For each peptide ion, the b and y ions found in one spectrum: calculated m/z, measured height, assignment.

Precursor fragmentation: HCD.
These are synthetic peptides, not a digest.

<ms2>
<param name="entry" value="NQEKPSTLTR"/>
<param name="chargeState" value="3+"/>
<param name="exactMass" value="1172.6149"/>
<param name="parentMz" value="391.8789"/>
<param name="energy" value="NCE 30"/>
<moz>175.1190 195.1290 243.1088 276.1666 337.6952 389.2507 401.7427 490.2984 577.3304 674.3832</moz>
<h>59 6 5 63 26 71 21 25 27 100</h>
<ion>"y1" "y3^2" "b2" "y2" "y6^2" "y3" "y7^2" "y4" "y5" "y6"</ion>
</ms2>

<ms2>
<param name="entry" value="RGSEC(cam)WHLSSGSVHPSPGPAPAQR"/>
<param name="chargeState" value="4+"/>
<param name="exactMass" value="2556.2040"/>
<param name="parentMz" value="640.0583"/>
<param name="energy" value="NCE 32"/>
<moz>175.1190 236.1373 320.1823 348.6930 374.2146 388.6609 397.2194 430.2045 440.7354 457.1903 471.2674 489.2618 513.7324 527.5723 542.3045 557.2484 557.7913 559.9232 588.9339 590.2351 594.6396 600.7643 621.2848 629.2751 639.3573 672.7911 679.3522 696.3787 722.3253 766.3842 776.3145 790.8548 793.4315 822.9263 880.4636 882.8972 891.4557 913.3734 959.9343 977.5163 1026.4574 1114.5752 1344.5750 1443.6434</moz>
<h>6 1 12 4 1 1 83 4 10 49 20 24 19 23 3 11 5 4 30 10 4 2 3 7 21 37 3 22 24 29 19 31 100 19 16 4 3 8 2 36 3 2 1 12</h>
<ion>"y1" "y4^2" "y6^2" "y7^2" "y3" "b6^2" "y8^2" "b4" "y9^2" "b7^2" "y4" "y10^2" "b8^2" "b14^3" "y5" "b9^2" "y11^2" "b15^3" "b16^3" "b5" "y18^3" "b10^2" "b17^3" "b11^2" "y6" "b12^2" "y14^2" "y7" "b13^2" "y16^2" "b6" "b14^2" "y8" "y17^2" "y9" "b16^2" "y18^2" "b7" "b18^2" "y10" "b8" "y11" "b12" "b13"</ion>
</ms2>

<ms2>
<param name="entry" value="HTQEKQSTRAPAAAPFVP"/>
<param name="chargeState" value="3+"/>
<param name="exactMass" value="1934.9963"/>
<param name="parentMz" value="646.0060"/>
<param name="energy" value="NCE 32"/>
<moz>116.0706 215.1390 239.1139 496.2150 584.2969 624.3100 668.3419 703.8604 739.3790 787.9053 861.4395 910.9738 1477.7506</moz>
<h>41 6 8 3 3 2 4 19 100 10 69 18 2</h>
<ion>"y1" "y2" "b2" "b4" "b10^2" "b5" "b12^2" "b13^2" "b14^2" "b15^2" "b16^2" "b17^2" "b14"</ion>
</ms2>

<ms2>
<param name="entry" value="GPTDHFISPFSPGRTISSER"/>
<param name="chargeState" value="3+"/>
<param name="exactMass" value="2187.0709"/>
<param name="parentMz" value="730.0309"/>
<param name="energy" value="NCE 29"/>
<moz>155.0815 175.1190 256.1292 371.1561 501.7700 508.2150 545.2860 550.2640 655.2834 667.3466 692.3574 710.8626 767.4046 768.3675 840.9388 855.3995 855.9335 899.4496 905.4799 909.4683 966.9818 1007.4869 1017.5056 1099.5208</moz>
<h>9 25 6 10 6 32 5 5 34 39 14 63 100 30 95 13 7 5 13 47 17 7 22 6</h>
<ion>"b2" "y1" "b3" "b4" "y9^2" "b5" "y10^2" "b10^2" "b6" "y12^2" "y6" "y13^2" "y14^2" "b7" "y15^2" "b8" "b16^2" "b17^2" "y8" "y16^2" "y17^2" "b19^2" "y18^2" "b10"</ion>
</ms2>

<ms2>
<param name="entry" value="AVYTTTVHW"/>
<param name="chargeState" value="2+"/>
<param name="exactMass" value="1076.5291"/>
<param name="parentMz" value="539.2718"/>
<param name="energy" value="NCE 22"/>
<moz>171.1128 205.0972 334.1761 342.1561 435.2238 441.2245 454.2191 503.7533 542.2722 643.3198 744.3675 873.4465 907.4308</moz>
<h>40 15 13 9 7 3 42 4 11 25 41 7 100</h>
<ion>"b2" "y1" "b3" "y2" "b4" "y3" "y7^2" "y8^2" "y4" "y5" "y6" "b8" "y7"</ion>
</ms2>

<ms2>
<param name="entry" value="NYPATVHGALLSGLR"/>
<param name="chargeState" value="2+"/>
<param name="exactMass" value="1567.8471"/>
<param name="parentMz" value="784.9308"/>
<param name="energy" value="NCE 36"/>
<moz>175.1190 278.1135 345.2245 375.1663 432.2565 462.2747 545.3406 562.3328 597.8513 646.3777 658.4246 729.4617 786.4832 923.5421 1022.6105 1123.6582 1194.6953 1291.7480</moz>
<h>17 10 5 11 7 41 7 6 5 30 12 11 92 100 24 25 19 48</h>
<ion>"y1" "b2" "y3" "b3" "y4" "y9^2" "y5" "y11^2" "y12^2" "y13^2" "y6" "y7" "y8" "y9" "y10" "y11" "y12" "y13"</ion>
</ms2>

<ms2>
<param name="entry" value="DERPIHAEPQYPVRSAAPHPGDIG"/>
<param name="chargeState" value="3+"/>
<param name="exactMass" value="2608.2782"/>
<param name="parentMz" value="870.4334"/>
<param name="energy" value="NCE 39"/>
<moz>189.1234 245.0768 298.1454 304.1503 374.6905 401.1779 410.2090 458.2245 474.7303 523.2567 587.2860 611.3148 668.8177 692.3362 748.3737 766.8782 819.4108 831.4233 834.4105 844.9288 921.4424 923.9634 948.4534 959.4819 1008.0083 1076.5377 1077.5436 1173.5647 1176.6119 1336.6281</moz>
<h>20 16 4 4 46 58 28 100 42 13 29 36 14 5 19 6 21 6 8 11 9 20 66 59 12 20 9 9 35 11</h>
<ion>"y2" "b2" "y6^2" "y3" "b6^2" "b3" "b7^2" "y5" "b8^2" "b9^2" "b10^2" "b5" "b11^2" "y7" "b6" "b13^2" "b7" "y16^2" "y9" "b14^2" "y10" "b16^2" "b8" "b17^2" "b18^2" "b19^2" "y11" "b10" "y12" "b11"</ion>
</ms2>

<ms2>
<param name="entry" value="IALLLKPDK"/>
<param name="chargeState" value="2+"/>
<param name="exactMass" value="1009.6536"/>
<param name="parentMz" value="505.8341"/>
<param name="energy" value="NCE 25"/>
<moz>147.1128 185.1284 262.1397 298.2125 300.6894 357.2314 359.1925 411.2966 413.7735 449.2920 487.2875 524.3807 600.3715 652.4756 713.4556 826.5397 864.5553 897.5768</moz>
<h>8 65 1 46 1 4 24 23 100 54 22 8 57 2 56 67 9 24</h>
<ion>"y1" "b2" "y2" "b3" "y5^2" "y6^2" "y3" "b4" "y7^2" "y8^2" "y4" "b5" "y5" "b6" "y6" "y7" "b8" "y8"</ion>
</ms2>

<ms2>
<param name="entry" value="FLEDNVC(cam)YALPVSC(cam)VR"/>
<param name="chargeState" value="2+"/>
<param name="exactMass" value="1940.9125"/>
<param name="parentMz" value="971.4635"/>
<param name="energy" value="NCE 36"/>
<moz>175.1190 261.1598 274.1874 390.2024 434.2180 505.2293 521.2501 619.2722 620.3185 717.3712 830.4553 901.4924 1064.5558 1224.5864 1323.6548 1437.6978 1552.7246</moz>
<h>19 15 2 4 5 6 17 5 5 100 30 36 33 64 9 7 5</h>
<ion>"y1" "b2" "y2" "b3" "y3" "b4" "y4" "b5" "y5" "y6" "y7" "y8" "y9" "y10" "y11" "y12" "y13"</ion>
</ms2>

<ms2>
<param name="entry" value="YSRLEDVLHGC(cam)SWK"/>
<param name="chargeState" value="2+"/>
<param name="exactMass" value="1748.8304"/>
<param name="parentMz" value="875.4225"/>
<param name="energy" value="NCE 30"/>
<moz>147.1128 251.1026 333.1921 407.2037 420.2242 520.2878 557.2880 580.2548 585.7988 637.2762 649.3304 665.8141 709.3301 750.3748 764.3574 774.3351 802.3698 863.4258 887.4193 976.5098 986.4877 1101.5146 1113.5687 1170.5902 1230.5571 1330.6208 1343.6412 1417.6528</moz>
<h>13 3 28 16 29 3 12 23 21 89 22 32 27 4 100 55 20 35 21 66 43 9 64 13 5 7 7 4</h>
<ion>"y1" "b2" "y2" "b3" "y3" "b4" "b9^2" "y4" "b10^2" "y5" "b5" "b11^2" "b12^2" "y12^2" "b6" "y6" "b13^2" "b7" "y7" "b8" "y8" "y9" "b9" "b10" "y10" "b11" "y11" "b12"</ion>
</ms2>

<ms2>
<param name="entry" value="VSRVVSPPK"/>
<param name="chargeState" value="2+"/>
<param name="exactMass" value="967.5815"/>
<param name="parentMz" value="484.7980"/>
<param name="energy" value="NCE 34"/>
<moz>147.1128 187.1077 244.1656 271.1765 314.6925 341.2183 343.2088 363.2189 391.7478 411.7452 428.2504 435.2638 442.2773 541.3456 628.3777 725.4304 782.4883 822.4832 869.5203</moz>
<h>3 1 23 1 7 39 5 21 1 2 7 1 5 13 100 3 1 1 3</h>
<ion>"y1" "b2" "y2" "b5^2" "b6^2" "y3" "b3" "b7^2" "y7^2" "b8^2" "y4" "y8^2" "b4" "b5" "b6" "b7" "y7" "b8" "y8"</ion>
</ms2>

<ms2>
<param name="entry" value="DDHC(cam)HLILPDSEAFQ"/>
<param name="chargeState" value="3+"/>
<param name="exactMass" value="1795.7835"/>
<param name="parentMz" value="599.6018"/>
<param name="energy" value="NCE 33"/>
<moz>147.0764 294.1448 333.1085 368.1201 389.6505 446.1925 502.7346 528.1507 551.2609 608.7744 652.2904 665.2097 716.8117 752.3303 778.2937 891.3777 1004.4619 1216.5415</moz>
<h>100 30 2 2 9 12 17 5 3 10 9 14 13 5 25 44 59 3</h>
<ion>"y1" "y2" "b5^2" "b3" "b6^2" "b7^2" "b8^2" "b4" "b9^2" "b10^2" "b11^2" "b5" "b12^2" "b13^2" "b6" "b7" "b8" "b10"</ion>
</ms2>

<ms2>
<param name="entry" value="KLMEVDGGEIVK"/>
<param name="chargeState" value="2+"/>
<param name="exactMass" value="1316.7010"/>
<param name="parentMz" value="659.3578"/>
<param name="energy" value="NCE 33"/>
<moz>147.1128 242.1863 246.1812 359.2653 373.2268 488.3079 502.2694 545.3293 601.3378 602.3508 716.3647 717.3777 816.4462 830.4077 945.4888 959.4503 1072.5343 1076.5293 1171.6028 1189.6133</moz>
<h>41 17 39 11 13 2 8 3 6 40 12 36 33 8 38 56 34 100 13 43</h>
<ion>"y1" "b2" "y2" "y3" "b3" "y4" "b4" "y5" "b5" "y6" "b6" "y7" "y8" "b8" "y9" "b9" "b10" "y10" "b11" "y11"</ion>
</ms2>

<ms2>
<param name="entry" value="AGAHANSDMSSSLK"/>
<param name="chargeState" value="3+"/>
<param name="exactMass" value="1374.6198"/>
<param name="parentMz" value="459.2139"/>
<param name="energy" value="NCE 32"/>
<moz>129.0659 147.1128 260.1969 261.6246 305.1406 337.1619 347.2289 362.6541 408.1990 434.2609 521.2930 522.2419 588.7693 609.2739 652.3334 652.7986 724.3009 767.3604 854.3924 855.3414 968.4354 1039.4724</moz>
<h>6 28 19 2 5 26 17 8 19 30 100 12 8 15 47 2 57 8 3 5 3 4</h>
<ion>"b2" "y1" "y2" "b6^2" "b7^2" "b4" "y3" "b8^2" "b5" "y4" "y5" "b6" "y11^2" "b7" "y6" "y13^2" "b8" "y7" "y8" "b9" "y9" "y10"</ion>
</ms2>